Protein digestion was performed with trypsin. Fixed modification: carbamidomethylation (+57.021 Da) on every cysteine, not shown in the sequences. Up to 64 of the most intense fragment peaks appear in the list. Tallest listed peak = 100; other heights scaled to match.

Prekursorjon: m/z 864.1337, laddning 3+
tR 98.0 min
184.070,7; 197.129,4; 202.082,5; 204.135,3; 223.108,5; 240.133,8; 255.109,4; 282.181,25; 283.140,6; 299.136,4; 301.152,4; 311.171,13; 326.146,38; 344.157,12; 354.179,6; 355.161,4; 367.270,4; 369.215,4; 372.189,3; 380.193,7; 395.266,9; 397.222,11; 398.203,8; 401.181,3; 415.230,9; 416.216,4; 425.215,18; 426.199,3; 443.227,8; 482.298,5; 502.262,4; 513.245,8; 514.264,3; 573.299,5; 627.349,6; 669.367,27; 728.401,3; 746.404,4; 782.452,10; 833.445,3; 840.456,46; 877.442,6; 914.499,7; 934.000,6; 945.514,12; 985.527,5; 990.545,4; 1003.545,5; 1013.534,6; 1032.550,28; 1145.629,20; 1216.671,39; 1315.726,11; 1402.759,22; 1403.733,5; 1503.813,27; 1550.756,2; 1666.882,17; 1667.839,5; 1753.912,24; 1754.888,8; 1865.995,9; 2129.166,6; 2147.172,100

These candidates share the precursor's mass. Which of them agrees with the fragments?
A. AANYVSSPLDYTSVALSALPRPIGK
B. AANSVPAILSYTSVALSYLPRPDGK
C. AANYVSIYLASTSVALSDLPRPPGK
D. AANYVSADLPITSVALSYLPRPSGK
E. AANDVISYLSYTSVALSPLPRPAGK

Choice B (AANSVPAILSYTSVALSYLPRPDGK). Matched b and y ions per candidate: 1 for A, 17 for B, 2 for C, 1 for D and 1 for E.

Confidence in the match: 0.99
Assignments:
184.070: int. NS-H2O
197.129: int. VP
202.082: int. NS
204.135: y2
282.181: int. PAI
301.152: y3-H2O
326.146: b4-H2O
344.157: b4
372.189: int. ANSV
395.266: int. PAIL
398.203: y4-H2O
415.230: a5
416.216: y4
425.215: b5-H2O
426.199: b5-NH3
443.227: b5
482.298: int. PAILS
669.367: y6
782.452: y7
840.456: y24 3+
934.000: y17 2+
945.514: y8
990.545: y18 2+
1032.550: y9
1145.629: y10
1216.671: y11
1315.726: y12
1402.759: y13
1503.813: y14
1666.882: y15
1753.912: y16